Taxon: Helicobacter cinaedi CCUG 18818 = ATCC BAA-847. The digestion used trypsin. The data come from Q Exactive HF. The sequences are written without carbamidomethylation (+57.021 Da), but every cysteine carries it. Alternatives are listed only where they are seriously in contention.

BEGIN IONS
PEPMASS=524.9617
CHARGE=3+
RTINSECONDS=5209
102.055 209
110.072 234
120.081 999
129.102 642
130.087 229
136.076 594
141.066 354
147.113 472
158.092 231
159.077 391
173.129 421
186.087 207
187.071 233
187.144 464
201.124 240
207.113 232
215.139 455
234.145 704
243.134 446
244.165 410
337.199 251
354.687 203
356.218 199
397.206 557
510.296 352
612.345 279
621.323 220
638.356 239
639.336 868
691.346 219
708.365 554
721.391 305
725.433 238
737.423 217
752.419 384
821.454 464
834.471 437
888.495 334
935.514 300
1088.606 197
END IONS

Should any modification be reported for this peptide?
Negative.

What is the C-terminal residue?
Lysine, symbol K.

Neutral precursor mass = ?
Mass (neutral) 1571.863 Da, computed as (m/z − 1.00728) × 3.

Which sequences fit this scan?
KAHIEELIELYSK, probability 99%

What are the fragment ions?
102.06 imm. E
110.07 imm. H
129.10 y1-H2O
130.09 y1-NH3
136.08 imm. Y
147.11 y1
215.14 IE-CO internal
234.15 y2
243.13 IE internal
337.20 b3
354.69 b6++
356.22 ELI internal
397.21 y3
510.30 y4
621.32 y5-H2O
639.34 y5
691.35 b6-NH3
708.37 b6
752.42 y6
821.45 b7

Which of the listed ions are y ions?
y1, y2, y3, y4, y5 and y6.

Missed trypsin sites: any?
missed=1; after K1.

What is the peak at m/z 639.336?
At m/z 639.336: y5, corresponding to the last 5 residues (ELYSK), charge 1+.